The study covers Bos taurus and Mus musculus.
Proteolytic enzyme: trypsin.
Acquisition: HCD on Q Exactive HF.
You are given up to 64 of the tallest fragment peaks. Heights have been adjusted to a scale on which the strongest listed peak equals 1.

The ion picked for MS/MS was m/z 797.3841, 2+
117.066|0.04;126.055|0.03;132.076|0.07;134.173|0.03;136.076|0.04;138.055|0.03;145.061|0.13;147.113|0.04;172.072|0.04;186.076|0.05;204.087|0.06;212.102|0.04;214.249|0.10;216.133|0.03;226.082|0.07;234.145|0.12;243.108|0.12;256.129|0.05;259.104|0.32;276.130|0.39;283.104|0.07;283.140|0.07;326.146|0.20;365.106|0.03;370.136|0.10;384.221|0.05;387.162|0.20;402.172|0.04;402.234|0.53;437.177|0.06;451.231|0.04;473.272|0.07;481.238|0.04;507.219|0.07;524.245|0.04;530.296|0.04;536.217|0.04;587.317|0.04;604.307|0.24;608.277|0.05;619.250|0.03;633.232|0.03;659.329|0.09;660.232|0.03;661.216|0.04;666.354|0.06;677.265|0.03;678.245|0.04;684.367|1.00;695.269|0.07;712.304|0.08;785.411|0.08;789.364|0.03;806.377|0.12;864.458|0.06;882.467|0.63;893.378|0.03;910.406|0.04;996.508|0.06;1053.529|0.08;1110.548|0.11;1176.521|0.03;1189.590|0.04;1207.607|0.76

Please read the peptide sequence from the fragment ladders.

At charge 2+, a precursor m/z of 797.3841 gives a neutral mass of 1592.754 Da.

y series, C-terminal end first, starting from the mass of water plus a proton (19.018):
y1 147.113: +128.095 = K
y2 234.145: +87.032 = S
y4 402.234: +168.089 = a gap that could be A + P
y5 473.272: +71.038 = A
y6 530.296: +57.024 = G
y7 587.317: +57.021 = G
y8 684.367: +97.050 = P
y9 785.411: +101.044 = T
y10 882.467: +97.056 = P
y11 996.508: +114.041 = N
y12 1053.529: +57.021 = G
y13 1110.548: +57.019 = G
y14 1207.607: +97.059 = P
Step from the last y ion to MH+: 386.15 = a stretch that the mass alone does not identify

b-ion series, N-terminus onward, starting at 1.007 (a proton):
b2 145.061: +144.054 = a gap that could be G + S
b3 259.104: +114.043 = N
b4 387.162: +128.058 = Q
b(n) 712.304: +325.142 = a stretch that the mass alone does not identify
b(n) 910.406: +198.102 = a gap that could be P + T

So far the sequence reads <gap 144.054>NQPGGNPTPGGA<gap 168.089>SK, with masses in place of the unread parts.

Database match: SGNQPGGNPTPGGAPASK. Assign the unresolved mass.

SG weighs 144.053, for the gap of 144.054.
PA weighs 168.090, for the gap of 168.089.
Peptide mass: 1592.754 Da (calculated).

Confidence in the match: 99%
Ion assignments: 117.066 -> a2, 145.061 -> b2, 147.113 -> y1, 172.072 -> internal GN, 212.102 -> internal NP, 216.133 -> y2-H2O, 234.145 -> y2, 243.108 -> internal NQ, 256.129 -> internal TPG, 259.104 -> b3, 283.140 -> internal QPG, 326.146 -> internal PGGN, 370.136 -> b4-NH3, 384.221 -> y4-H2O, 387.162 -> b4, 402.234 -> y4, 451.231 -> internal PGGAPA, 473.272 -> y5, 481.238 -> internal PTPGGA, 524.245 -> internal PGGNPT, 530.296 -> y6, 587.317 -> y7, 604.307 -> y14^2, 659.329 -> y15-H2O^2, 666.354 -> y8-H2O, 684.367 -> y8, 695.269 -> b8-NH3, 712.304 -> b8, 785.411 -> y9, 864.458 -> y10-H2O, 882.467 -> y10, 893.378 -> b10-NH3, 910.406 -> b10, 996.508 -> y11, 1053.529 -> y12, 1110.548 -> y13, 1189.590 -> y14-H2O, 1207.607 -> y14